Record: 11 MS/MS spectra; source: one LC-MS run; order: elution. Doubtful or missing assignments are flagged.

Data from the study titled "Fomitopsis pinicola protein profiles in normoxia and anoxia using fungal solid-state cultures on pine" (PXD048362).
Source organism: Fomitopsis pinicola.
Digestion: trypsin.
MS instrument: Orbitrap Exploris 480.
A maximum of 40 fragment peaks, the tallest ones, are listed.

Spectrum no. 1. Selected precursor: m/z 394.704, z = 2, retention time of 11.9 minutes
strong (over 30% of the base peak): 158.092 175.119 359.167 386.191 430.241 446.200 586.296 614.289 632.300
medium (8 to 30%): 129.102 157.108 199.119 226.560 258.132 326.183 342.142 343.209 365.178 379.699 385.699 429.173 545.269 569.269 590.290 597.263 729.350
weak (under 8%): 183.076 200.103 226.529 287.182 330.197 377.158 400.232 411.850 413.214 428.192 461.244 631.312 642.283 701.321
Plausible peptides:
1) RSDSPAR	secure
Intensity explained: 76%
Ion assignments: y1-H2O = 157.108; y1-NH3 = 158.092; y1 = 175.119; y3-NH3 = 326.183; b3-NH3 = 342.142; y3 = 343.209; b3 = 359.167; precursor-H2O++ = 385.699; precursor-NH3++ = 386.191; y4-NH3 = 413.214; b4-H2O = 428.192; b4-NH3 = 429.173; y4 = 430.241; b4 = 446.200; y5 = 545.269; a6 = 586.296; b6-NH3 = 597.263; b6 = 614.289; y6 = 632.300

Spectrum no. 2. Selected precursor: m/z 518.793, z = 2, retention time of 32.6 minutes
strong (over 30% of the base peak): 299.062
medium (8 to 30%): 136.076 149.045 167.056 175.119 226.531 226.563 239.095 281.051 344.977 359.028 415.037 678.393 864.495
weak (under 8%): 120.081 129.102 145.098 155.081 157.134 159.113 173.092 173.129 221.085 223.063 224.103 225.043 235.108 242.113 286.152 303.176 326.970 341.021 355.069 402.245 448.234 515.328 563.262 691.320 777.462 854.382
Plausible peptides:
1) ATSVYLVQR	secure
Intensity explained: 21%
Ion assignments: imm. Y = 136.076; a2 = 145.098; b2-H2O = 155.081; b2 = 173.092; y1 = 175.119; b3-H2O = 242.113; y2-NH3 = 286.152; y2 = 303.176; y3 = 402.245; y4 = 515.328; y5 = 678.393; y6 = 777.462; y7 = 864.495
Further peaks fit a co-eluting peptide: ALYQDMAAR [z=2] - y4 = 448.234; y5 = 563.262; y6 = 691.320; y7 = 854.382

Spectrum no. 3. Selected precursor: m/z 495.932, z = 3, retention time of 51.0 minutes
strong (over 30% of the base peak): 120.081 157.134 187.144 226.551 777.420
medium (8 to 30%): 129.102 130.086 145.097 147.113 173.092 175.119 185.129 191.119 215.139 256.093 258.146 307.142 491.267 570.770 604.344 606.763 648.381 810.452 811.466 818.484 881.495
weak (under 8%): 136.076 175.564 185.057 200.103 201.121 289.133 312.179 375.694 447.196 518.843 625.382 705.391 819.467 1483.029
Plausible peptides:
1) ALDSAFAGGATVLHR	probable
Intensity explained: 24%
Ion assignments: imm. F = 120.081; a2 = 157.134; y1 = 175.119; b2 = 185.129; y2 = 312.179; y5 = 625.382; y8 = 810.452; y9 = 881.495

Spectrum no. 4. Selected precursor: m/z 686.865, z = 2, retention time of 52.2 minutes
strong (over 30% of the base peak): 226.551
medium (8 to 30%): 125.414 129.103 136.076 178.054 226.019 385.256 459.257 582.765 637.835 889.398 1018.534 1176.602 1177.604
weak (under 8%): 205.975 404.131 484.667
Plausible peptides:
1) VPGTNYQLDPIR	probable
Intensity explained: 24%
Ion assignments: imm. Y = 136.076; y3 = 385.256; y8 = 1018.534; y10 = 1176.602; y10 isotope = 1177.604

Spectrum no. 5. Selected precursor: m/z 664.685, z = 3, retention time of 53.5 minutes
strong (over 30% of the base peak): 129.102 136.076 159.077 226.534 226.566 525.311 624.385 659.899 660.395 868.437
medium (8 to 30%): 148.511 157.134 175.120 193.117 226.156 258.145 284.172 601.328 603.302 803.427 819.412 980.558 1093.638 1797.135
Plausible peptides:
1) TGVEGDDPKLGDALVAGLHK	probable
Intensity explained: 50%
Ion assignments: y1-H2O = 129.102; b2 = 159.077; b3 = 258.145; y2 = 284.172; y5 = 525.311; y6 = 624.385; y13++ = 659.899; y13++ isotope = 660.395; y16++ = 803.427; y10 = 980.558; y11 = 1093.638

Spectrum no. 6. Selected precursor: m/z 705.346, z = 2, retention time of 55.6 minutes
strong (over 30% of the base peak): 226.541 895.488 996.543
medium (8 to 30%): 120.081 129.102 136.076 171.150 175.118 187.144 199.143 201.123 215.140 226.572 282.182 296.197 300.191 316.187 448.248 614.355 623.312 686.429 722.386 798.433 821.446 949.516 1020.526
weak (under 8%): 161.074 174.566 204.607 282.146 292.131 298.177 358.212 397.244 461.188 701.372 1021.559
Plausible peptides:
1) GMSNAQVVSFVDR	probable
Intensity explained: 15%
Ion assignments: imm. F = 120.081; a2 = 161.074; y1 = 175.118; b5 = 461.188; y5 = 623.312; y6 = 722.386; y7 = 821.446; y8 = 949.516
Further peaks fit a co-eluting peptide: VVTITPPSPAEGLK [z=2] - b2 = 199.143; b3 = 300.191; y6 = 614.355; y8 = 798.433; y9 = 895.488

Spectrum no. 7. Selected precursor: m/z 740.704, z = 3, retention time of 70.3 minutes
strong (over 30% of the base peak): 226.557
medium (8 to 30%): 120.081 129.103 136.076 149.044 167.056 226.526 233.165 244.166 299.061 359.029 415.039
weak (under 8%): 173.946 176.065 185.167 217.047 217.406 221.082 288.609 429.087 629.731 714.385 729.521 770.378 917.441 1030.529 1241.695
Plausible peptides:
1) FIYGAHIDIPSYEINQDPK	uncertain
Ion assignments: imm. F = 120.081; y1-H2O = 129.103; imm. Y = 136.076; a2 = 233.165; y2 = 244.166; y6 = 714.385; b8 = 917.441; b9 = 1030.529

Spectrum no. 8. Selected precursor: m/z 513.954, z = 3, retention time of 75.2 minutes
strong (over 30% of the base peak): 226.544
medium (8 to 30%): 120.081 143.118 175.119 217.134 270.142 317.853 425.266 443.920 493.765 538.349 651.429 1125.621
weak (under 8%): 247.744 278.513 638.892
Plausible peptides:
1) GIPFAAC(+57.02)TALLLHR	probable
Intensity explained: 39%
Ion assignments: imm. F = 120.081; a2 = 143.118; y1 = 175.119; y3 = 425.266; y4 = 538.349; y5 = 651.429; y10 = 1125.621

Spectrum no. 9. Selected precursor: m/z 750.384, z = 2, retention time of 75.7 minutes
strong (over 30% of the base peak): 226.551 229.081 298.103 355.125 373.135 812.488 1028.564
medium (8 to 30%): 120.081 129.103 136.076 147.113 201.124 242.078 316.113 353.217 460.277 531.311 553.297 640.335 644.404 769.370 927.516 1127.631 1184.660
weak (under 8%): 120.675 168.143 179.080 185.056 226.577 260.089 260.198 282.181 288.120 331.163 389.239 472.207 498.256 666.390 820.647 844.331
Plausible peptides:
1) (+42.01)-ADSGVTDPALAAELK	secure
Intensity explained: 75%
Ion assignments: y1-H2O = 129.103; y1 = 147.113; internal VT = 201.124; b2 = 229.081; internal DSG-H2O = 242.078; internal DSG = 260.089; y2 = 260.198; internal PAL = 282.181; a3 = 288.120; b3-H2O = 298.103; b3 = 316.113; internal PALA = 353.217; b4-H2O = 355.125; b4 = 373.135; y3 = 389.239; y4 = 460.277; b5 = 472.207; y5 = 531.311; internal PALAAE = 553.297; y6 = 644.404; y8 = 812.488; y9 = 927.516; y10 = 1028.564; y11 = 1127.631; y12 = 1184.660

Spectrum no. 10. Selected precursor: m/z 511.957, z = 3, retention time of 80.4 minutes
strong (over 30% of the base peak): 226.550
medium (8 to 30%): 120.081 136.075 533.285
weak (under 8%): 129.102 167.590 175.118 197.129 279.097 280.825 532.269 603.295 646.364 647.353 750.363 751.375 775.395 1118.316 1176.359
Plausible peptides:
1) KNGTVFQLLGIMGR	probable
Intensity explained: 22%
Ion assignments: imm. F = 120.081; y1 = 175.118; y5 = 533.285; y6 = 646.364; b6 = 647.353; b7 = 775.395

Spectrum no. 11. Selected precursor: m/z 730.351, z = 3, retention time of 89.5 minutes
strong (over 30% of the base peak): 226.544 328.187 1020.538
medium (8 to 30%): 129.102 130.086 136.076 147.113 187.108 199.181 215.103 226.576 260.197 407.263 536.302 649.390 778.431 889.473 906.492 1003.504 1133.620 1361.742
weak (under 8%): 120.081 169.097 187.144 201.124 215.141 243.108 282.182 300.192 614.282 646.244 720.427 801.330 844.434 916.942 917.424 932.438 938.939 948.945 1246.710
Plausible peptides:
1) M(+15.99)HNAYSVIYNEMVFDVLK	uncertain
Ion assignments: imm. F = 120.081; y1-H2O = 129.102; y1-NH3 = 130.086; imm. Y = 136.076; y1 = 147.113; y2 = 260.197; y6 = 720.427; b7-H2O = 801.330; b8 = 932.438
Further peaks fit a co-eluting peptide: VDLLNQEIEFLK [z=2] - b2 = 215.103; b3 = 328.187; y3 = 407.263; y5 = 649.390; y6 = 778.431; y7 = 906.492; y8 = 1020.538; y9 = 1133.620; y10 = 1246.710